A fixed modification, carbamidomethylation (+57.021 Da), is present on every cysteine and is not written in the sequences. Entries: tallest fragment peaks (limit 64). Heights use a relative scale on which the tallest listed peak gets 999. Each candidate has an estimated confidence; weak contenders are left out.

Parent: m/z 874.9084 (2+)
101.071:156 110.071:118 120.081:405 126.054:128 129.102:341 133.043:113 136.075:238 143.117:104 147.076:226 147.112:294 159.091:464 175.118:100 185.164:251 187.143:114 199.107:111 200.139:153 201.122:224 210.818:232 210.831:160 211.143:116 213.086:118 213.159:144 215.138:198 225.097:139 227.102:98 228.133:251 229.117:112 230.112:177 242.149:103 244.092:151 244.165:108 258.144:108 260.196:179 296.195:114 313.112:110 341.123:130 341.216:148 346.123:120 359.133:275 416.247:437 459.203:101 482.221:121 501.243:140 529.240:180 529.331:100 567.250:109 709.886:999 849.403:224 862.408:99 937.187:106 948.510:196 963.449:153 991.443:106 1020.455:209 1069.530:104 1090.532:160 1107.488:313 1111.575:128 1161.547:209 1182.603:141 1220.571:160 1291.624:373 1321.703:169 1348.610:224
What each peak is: 129.102 y(1)-H2O; 133.043 C(cam) immonium; 147.112 y(1); 159.091 W immonium; 200.139 y(2)-H2O; 201.122 y(2)-NH3; 341.123 b(3)-H2O; 359.133 b(3); 416.247 y(4); 501.243 a(5); 529.240 b(5); 529.331 y(5); 1020.455 y(9); 1107.488 y(10); 1220.571 y(11); 1291.624 y(12)
Candidates, best first:
1. GDWVALSDTCDLPTAK [99%]
Elemental formula: C75H117N19O27S
Explained intensity: 32%
Bonds covered: 8 of 15
Measured neutral mass: 1747.802 Da
Stretches of unproven order: G1-W3, D8-D11, P13-A15

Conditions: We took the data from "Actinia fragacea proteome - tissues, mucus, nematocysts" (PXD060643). The sample originates from Actinia fragacea. Recorded for this sample: extract: SDT buffer protein extract, trypsin digest. Proteolysis: trypsin. Instrument: Q Exactive HF (fragmentation by HCD).